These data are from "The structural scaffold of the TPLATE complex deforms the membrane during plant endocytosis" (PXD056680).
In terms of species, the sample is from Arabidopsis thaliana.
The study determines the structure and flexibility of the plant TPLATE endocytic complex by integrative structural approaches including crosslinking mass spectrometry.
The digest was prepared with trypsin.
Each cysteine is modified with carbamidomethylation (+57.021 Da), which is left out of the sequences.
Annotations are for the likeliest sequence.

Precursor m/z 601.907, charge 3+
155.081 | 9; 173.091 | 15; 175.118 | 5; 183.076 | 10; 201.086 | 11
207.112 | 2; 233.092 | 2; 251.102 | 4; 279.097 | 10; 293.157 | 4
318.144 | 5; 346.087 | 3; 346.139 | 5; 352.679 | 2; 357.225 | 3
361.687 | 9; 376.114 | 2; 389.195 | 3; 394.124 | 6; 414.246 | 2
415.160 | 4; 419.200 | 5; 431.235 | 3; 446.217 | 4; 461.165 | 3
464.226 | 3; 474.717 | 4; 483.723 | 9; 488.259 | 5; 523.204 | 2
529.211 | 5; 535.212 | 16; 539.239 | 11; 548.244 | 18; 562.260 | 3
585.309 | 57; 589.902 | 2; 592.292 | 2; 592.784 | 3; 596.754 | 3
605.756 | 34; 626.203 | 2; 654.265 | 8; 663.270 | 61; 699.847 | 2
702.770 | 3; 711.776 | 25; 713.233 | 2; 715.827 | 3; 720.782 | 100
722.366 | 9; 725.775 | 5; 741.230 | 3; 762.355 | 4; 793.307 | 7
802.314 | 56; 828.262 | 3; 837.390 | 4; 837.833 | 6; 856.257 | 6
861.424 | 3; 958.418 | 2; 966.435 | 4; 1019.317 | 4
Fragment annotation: y1+ (175.118), y4+ (431.235), y5+ (488.259), y6+ (585.309), y6++ (293.157), y7+ (722.366), y7++ (361.687), y8+ (837.390), y8++ (419.200), y9+ (966.435), y9++ (483.723), y10++ (548.244), y11++ (605.756), y12++ (663.270), y13++ (720.782), y14++ (802.314), y14+++ (535.212), y15++ (837.833), b2+ (201.086), y9-H2O++ (474.717), y10-H2O++ (539.239), y11-H2O++ (596.754), y12-H2O++ (654.265), y13-H2O++ (711.776), y14-H2O++ (793.307), b2-H2O+ (183.076), b3-H2O+ (346.139), b4-H2O+ (461.165), a2+ (173.091), int. PG (155.081), int. YD-CO (251.102), int. YD (279.097), int. DDD (346.087), int. YDD (394.124)
Hits:
1. EAYDDDEEDHPGGAQR, very strong, 99%
PTMs: none | Formula: C72H102N22O33 | Monoisotopic mass: 1802.6980 Da | Matched intensity: 85% | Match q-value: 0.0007